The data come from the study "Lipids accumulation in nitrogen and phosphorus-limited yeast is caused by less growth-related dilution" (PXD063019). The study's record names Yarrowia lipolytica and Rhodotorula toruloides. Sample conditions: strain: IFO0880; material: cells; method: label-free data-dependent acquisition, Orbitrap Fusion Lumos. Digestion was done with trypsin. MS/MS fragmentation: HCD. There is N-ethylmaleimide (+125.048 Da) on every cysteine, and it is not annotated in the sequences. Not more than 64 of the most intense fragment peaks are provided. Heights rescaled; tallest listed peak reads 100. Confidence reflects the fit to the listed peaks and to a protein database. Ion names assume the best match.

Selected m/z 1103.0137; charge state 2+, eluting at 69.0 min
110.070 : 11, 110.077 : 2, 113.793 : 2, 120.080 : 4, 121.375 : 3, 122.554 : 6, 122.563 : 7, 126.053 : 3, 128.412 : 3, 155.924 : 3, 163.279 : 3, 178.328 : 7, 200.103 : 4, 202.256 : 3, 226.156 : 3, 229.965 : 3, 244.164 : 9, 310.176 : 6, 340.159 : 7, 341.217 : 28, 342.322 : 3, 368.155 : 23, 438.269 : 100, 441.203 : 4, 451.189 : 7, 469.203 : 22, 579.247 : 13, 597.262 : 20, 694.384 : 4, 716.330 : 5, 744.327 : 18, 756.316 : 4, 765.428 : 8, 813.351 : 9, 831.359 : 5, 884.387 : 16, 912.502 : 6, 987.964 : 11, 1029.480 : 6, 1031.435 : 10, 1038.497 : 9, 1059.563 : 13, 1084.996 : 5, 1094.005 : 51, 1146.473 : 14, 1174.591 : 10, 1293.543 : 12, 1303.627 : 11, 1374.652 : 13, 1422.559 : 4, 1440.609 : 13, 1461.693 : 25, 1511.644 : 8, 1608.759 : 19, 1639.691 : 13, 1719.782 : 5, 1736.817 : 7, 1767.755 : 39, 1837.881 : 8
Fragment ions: 244.164 is y2 +PK, 341.217 is y3 +P, 438.269 is y4 +P, 694.384 is y6 +QQ, 765.428 is y7 +A, 912.502 is y8 +F, 1059.563 is y9 +F, 1174.591 is y10 +D, 1303.627 is y11 +E, 1374.652 is y12 +A, 1461.693 is y13 +S, 1608.759 is y14 +F, 1736.817 is y15 +Q, 1837.881 is y16 +T, 987.964 is y17 2+ +H, 1038.497 is y18 2+ +T, 368.155 is b3 +(ac)-STH, 469.203 is b4 +T, 597.262 is b5 +Q, 744.327 is b6 +F, 831.359 is b7 +S, 1031.435 is b9 +AE, 1146.473 is b10 +D, 1293.543 is b11 +F, 1440.609 is b12 +F, 1511.644 is b13 +A, 756.316 is b13 2+, 1639.691 is b14 +Q, 1767.755 is b15 +Q, 884.387 is b15 2+, 226.156 is y2-H2O, 1719.782 is y15-NH3, 1029.480 is y18-H2O 2+, 451.189 is b4-H2O, 579.247 is b5-H2O, 813.351 is b7-H2O, 340.159 is a3, 716.330 is a6, 1094.005 is parent-H2O 2+, 200.103 is int. AQ, 110.070 is Imm-H, 120.080 is Imm-F
Best hit: (ac)-STHTQFSAEDFFAQQPPPK (very high, 99%)
PTMs: acetylation on the N-terminus
Theoretical neutral mass: 2204.0174 Da
Explained intensity: 90%
Bonds covered: 17 of 18
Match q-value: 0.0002
Source protein: BY PROTMAP: gi|472588583|gb|EMS26055.1| phosphopantothenate-cysteine ligase [Rhodosporidium toruloides NP11] gi|647396372|emb|CDR38498.1| RHTO0S03e10176g1_1 [Rhodosporidium toruloides] (FGENESH: predicted gene_1.451, A0A0K3C7W7)
Position in protein: 2-20
Stretches of unproven order: P18-K19